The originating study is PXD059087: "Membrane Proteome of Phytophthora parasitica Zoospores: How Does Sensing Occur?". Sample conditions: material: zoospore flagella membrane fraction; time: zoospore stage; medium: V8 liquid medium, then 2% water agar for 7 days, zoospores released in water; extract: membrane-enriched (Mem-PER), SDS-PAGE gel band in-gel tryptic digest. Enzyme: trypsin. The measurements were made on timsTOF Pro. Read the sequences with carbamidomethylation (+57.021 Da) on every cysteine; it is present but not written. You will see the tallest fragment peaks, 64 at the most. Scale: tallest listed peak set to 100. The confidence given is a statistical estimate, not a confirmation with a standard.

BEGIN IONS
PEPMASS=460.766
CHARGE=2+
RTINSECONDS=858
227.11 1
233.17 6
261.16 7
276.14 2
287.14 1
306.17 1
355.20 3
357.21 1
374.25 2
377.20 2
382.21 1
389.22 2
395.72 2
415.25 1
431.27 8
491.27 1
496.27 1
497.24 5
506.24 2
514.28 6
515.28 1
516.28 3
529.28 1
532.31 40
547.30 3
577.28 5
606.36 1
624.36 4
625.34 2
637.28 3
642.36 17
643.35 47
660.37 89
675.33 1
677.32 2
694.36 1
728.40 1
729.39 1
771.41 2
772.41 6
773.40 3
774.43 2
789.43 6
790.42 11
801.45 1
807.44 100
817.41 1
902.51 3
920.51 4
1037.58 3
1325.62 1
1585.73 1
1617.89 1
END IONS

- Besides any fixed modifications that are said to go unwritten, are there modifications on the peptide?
  No, nothing to report.

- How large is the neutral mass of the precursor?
  It comes to 919.517 Da, via (m/z − 1.00728) × 2.

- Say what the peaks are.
  233.17 → a2
261.16 → b2
276.14 → internal-FQ
357.21 → y3-NH3
374.25 → y3
389.22 → b3
395.72 → y7-NH3(2+)
431.27 → y4
515.28 → y5-NH3
529.28 → b5-H2O
532.31 → y5
547.30 → b5
642.36 → b6-H2O
643.35 → b6-NH3
660.37 → b6
774.43 → b7
789.43 → y7-H2O
790.42 → y7-NH3
807.44 → y7

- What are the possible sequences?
  IFQTGLNK
Confidence in the match: 99%